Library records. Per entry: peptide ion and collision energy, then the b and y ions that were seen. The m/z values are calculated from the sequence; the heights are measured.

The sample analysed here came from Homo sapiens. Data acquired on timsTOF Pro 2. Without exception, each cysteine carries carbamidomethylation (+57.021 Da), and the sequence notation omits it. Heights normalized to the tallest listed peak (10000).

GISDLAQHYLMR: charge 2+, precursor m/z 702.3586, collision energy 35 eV
306.1594 [7954](y2) 373.1718 [6743](b4) 419.2435 [5078](y3) 486.2558 [5835](b5) 557.2930 [4924](b6)
582.3068 [8335](y4) 685.3515 [8638](b7) 719.3657 [10000](y5) 822.4105 [3711](b8) 847.4243 [6968](y6)
918.4614 [7729](y7) 985.4738 [3030](b9) 1031.5455 [4470](y8) 1098.5579 [4924](b10) 1146.5724 [2424](y9)
1233.6045 [2424](y10)